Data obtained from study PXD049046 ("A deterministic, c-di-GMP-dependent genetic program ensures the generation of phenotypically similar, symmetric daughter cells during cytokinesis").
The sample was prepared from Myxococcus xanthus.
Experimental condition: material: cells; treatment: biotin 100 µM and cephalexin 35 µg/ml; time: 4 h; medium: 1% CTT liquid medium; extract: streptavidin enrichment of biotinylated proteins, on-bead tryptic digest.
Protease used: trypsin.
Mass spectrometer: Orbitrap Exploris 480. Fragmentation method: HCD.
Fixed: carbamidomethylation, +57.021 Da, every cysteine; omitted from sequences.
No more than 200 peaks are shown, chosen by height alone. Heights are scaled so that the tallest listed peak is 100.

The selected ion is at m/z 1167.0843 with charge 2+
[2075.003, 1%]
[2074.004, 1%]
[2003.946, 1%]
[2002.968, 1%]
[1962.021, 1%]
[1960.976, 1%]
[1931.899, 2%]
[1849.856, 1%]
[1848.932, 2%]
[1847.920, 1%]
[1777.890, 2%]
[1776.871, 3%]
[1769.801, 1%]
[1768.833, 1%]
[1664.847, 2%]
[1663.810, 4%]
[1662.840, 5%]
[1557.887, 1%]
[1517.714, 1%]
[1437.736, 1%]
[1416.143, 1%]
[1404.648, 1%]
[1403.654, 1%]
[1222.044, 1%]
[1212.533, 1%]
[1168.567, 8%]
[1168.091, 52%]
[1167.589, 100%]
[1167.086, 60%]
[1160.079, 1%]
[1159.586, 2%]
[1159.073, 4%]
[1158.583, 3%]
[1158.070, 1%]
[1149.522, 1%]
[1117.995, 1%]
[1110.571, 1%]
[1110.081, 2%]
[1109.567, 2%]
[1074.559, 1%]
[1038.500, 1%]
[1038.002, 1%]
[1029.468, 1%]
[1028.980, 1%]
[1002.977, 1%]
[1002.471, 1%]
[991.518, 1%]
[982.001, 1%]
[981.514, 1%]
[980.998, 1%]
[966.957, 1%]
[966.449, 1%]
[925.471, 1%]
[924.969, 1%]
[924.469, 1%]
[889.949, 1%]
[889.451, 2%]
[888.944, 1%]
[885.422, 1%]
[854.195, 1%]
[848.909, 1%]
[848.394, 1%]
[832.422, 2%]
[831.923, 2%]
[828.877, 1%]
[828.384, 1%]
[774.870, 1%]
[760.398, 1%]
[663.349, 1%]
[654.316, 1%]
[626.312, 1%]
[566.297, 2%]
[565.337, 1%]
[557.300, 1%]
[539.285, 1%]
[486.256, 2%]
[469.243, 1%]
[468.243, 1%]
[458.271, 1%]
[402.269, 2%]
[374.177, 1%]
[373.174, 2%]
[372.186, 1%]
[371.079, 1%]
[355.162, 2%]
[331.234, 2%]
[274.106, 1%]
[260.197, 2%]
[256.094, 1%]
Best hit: DASVLANPQSEEERELYAAIK
How sure: 99%
Elemental formula: C100H161N27O37 | Monoisotopic mass: 2332.1547 Da | Mass error: -0.3 ppm | Explained intensity: 83% | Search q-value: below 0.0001 | Species: Myxococcus xanthus | Residues the ladder does not order: A2-S3, P8-Q9, S10-E15, I20-K21
Ion assignments: 256.094 b3-H2O, 260.197 y2, 274.106 b3, 331.234 y3, 355.162 b4-H2O, 373.174 b4, 374.177 b4 13C, 402.269 y4, 468.243 b5-H2O, 486.256 b5, 539.285 b6-H2O, 557.300 b6, 565.337 y5, 654.316 b7-NH3, 774.870 y13-NH3^2, 828.384 b15^2, 831.923 y14^2, 832.422 y14^2 13C, 888.944 y15^2, 889.451 y15^2 13C, 889.949 y15^2 13C2, 924.469 y16^2, 924.969 y16^2 13C, 925.471 y16^2 13C2, 966.449 b17^2, 966.957 b17^2 13C, 980.998 y17^2, 1028.980 b19-NH3^2, 1109.567 y20^2, 1158.070 parent-H2O^2, 1158.583 parent-NH3^2, 1167.086 parent^2, 1167.589 parent^2 13C, 1168.091 parent^2 13C2, 1437.736 y12, 1662.840 y14, 1768.833 b16, 1776.871 y15, 1847.920 y16, 1848.932 y16 13C, 1931.899 b17, 1960.976 y17, 2002.968 b18, 2074.004 b19, 2075.003 b19 13C